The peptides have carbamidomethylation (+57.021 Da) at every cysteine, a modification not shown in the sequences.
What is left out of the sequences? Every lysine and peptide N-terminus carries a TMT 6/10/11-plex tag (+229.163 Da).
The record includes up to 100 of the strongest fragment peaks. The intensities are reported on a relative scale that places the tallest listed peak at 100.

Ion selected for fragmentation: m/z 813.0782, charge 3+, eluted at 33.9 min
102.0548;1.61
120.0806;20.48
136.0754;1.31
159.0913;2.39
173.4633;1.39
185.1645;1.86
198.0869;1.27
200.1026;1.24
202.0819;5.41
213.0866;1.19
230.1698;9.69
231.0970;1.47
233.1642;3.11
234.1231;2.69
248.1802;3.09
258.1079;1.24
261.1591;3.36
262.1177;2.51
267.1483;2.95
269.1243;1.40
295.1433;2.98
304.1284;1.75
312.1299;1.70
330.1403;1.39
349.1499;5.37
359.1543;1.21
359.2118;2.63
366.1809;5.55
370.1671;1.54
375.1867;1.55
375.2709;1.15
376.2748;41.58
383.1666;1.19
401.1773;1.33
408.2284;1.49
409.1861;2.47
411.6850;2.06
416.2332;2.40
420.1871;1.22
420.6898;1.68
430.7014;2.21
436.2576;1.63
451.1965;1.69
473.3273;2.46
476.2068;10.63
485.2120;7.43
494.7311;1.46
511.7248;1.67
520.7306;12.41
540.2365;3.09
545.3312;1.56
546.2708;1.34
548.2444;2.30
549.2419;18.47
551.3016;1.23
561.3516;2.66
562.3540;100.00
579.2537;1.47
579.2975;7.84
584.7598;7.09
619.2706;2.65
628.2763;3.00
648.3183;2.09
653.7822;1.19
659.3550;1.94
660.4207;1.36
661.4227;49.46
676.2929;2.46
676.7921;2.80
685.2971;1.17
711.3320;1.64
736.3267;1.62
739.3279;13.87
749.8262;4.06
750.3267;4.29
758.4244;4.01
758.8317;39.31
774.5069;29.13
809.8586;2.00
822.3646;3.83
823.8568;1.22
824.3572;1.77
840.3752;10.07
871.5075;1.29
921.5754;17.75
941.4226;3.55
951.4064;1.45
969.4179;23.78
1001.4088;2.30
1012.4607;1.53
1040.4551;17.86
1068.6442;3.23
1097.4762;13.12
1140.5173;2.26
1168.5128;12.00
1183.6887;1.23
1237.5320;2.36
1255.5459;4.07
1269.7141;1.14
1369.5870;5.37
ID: EGYCTEAGASNFFLVWK
How sure: 99%
Mods: only the fixed ones
Theoretical neutral mass: 2436.2190 Da
Mass error: -2.5 ppm
Backbone bonds with an ion: 16 of 16
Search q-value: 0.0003
Protein match: Branched-chain-amino-acid aminotransferase (CTHT_0062930, G0SE93)
Species: Chaetomium thermophilum
Observed mass: 2436.213 Da
What each peak is:
y1	376.2748
y2	562.3540
y3	661.4227
y4	774.5069
y5	921.5754
y6	1068.6442
y8	1269.7141
b1	359.2118
b2	416.2332
b3	579.2975
b4	739.3279
b5	840.3752
b6	969.4179
b7	1040.4551
b8	1097.4762
b9	1168.5128
b10	1255.5459
b11	1369.5870
y2-NH3	545.3312
b5-H2O	822.3646
b6-H2O	951.4064
b10-H2O	1237.5320
a3	551.3016
a4	711.3320
a6	941.4226
a7	1012.4607
a9	1140.5173
AGA internal	200.1026
SN internal	202.0819
TE-H2O internal	213.0866
TE internal	231.0970
FL-CO internal	233.1642
NF-CO internal	234.1231
EAG internal	258.1079
FL internal	261.1591
NF internal	262.1177
FF-CO internal	267.1483
FF internal	295.1433
GASN internal	330.1403
SNF internal	349.1499
TEAG internal	359.1543
FFL internal	408.2284
NFF internal	409.1861
ASNF internal	420.1871
imm(E)	102.0548
imm(F)	120.0806
imm(Y)	136.0754
imm(W)	159.0913
intact tag	230.1698

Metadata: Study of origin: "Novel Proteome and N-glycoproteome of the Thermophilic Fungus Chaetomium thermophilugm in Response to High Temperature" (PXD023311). Biological source: Thermochaetoides thermophila. Recorded for this sample: strain: CGMCC 3.17990; material: mycelium; medium: CCM medium; time: 3 days growth; temperature: 30, 50 and 55 °C mixed in one TMT set; fraction: 11. Protease: trypsin. Fragmentation: HCD; instrument: Q Exactive Plus.